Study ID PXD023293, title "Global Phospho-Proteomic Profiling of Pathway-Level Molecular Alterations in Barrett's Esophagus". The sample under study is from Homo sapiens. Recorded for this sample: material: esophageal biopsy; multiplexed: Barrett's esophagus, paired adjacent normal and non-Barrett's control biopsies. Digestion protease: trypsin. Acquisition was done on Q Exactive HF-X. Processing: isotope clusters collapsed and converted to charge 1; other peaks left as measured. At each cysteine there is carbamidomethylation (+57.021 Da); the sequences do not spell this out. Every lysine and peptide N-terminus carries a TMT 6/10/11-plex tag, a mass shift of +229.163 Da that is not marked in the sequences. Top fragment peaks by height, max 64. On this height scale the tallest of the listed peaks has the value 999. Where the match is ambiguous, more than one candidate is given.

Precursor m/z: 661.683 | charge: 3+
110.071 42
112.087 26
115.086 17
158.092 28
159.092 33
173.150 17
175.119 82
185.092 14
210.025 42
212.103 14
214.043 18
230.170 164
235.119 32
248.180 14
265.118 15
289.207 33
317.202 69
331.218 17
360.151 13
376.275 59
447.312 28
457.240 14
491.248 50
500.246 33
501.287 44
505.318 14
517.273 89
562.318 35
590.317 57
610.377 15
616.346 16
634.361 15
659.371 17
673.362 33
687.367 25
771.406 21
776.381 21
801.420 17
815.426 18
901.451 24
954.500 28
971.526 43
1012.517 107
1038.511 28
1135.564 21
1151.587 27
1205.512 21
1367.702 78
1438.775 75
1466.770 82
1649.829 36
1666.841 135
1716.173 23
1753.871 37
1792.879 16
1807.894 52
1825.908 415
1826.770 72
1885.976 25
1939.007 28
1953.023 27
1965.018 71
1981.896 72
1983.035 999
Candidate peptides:
- SPSWQRPNQGVPSTGR	confident
PTMs: only the fixed ones
Formula: C82[13C]4H136N27[15N]O26
Intensity explained: 60%
Bond coverage: 10 of 15
Neutral mass: 1982.027 Da
Identified fragments:
- precursor, 1983.035
- whole tag, 230.170
- y15, 1666.841
- y10, 1012.517
- y5, 517.273
- b11, 1466.770
- y1, 175.119
- b10, 1367.702
- a11, 1438.775
- b1, 317.202
- b3, 501.287
- b6, 971.526
- y7, 673.362
- a1, 289.207
- W immonium, 159.092
- y5-NH3, 500.246
- b6-NH3, 954.500
- y1-NH3, 158.092
- y11-NH3, 1151.587
- R-NH3 immonium, 112.087
- b4, 687.367
- b5, 815.426
- y8, 801.420
- a4, 659.371
- y6, 616.346